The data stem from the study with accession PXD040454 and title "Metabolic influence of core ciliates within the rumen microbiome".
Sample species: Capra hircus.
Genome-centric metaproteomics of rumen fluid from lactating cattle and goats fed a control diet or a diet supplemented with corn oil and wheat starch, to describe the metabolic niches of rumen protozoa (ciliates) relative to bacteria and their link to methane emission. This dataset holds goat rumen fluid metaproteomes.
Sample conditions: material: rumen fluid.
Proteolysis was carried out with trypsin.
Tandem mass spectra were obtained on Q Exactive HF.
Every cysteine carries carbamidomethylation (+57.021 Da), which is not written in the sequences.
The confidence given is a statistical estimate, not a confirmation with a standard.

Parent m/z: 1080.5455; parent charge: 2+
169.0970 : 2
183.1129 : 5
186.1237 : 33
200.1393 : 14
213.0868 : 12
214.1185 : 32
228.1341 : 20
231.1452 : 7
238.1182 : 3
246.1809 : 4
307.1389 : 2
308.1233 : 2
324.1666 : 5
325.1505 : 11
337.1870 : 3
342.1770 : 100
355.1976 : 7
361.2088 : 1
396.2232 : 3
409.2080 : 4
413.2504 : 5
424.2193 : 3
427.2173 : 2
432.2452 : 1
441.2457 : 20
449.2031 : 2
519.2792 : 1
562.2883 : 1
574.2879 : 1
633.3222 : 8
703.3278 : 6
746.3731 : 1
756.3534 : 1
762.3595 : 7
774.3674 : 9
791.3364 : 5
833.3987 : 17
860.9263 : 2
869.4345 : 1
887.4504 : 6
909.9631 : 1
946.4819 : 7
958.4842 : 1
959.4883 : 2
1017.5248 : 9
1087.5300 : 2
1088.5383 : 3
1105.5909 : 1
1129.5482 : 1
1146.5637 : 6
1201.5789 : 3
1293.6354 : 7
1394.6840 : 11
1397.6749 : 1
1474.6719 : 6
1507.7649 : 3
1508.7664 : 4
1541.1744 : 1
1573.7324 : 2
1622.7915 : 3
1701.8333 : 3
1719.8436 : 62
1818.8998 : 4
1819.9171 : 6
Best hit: NVQVPDITFEAIAENSADVK, 99%
Mods: none | Elemental formula: C94H150N24O34 | Monoisotopic mass: 2159.0746 Da | Intensity explained: 83% | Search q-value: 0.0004
Interpreted peaks: a2 = 186.1237; int(VQ-CO) = 200.1393; int(PD) = 213.0868; b2 = 214.1185; int(VQ) = 228.1341; y2 = 246.1809; b3-H2O = 324.1666; b3-NH3 = 325.1505; b3 = 342.1770; y3 = 361.2088; a4 = 413.2504; b4-NH3 = 424.2193; int(PDIT) = 427.2173; y4 = 432.2452; b4 = 441.2457; int(TFEA) = 449.2031; y5 = 519.2792; int(PDITF) = 574.2879; y6 = 633.3222; int(PDITFE) = 703.3278; y7 = 762.3595; y8 = 833.3987; y17(2+) = 909.9631; y9 = 946.4819; y10 = 1017.5248; y11-NH3 = 1129.5482; y11 = 1146.5637; y12 = 1293.6354; y13 = 1394.6840; y14 = 1507.7649; y14 M+1 = 1508.7664; y15 = 1622.7915; y16-H2O = 1701.8333; y16 = 1719.8436; y17 = 1818.8998; y17 M+1 = 1819.9171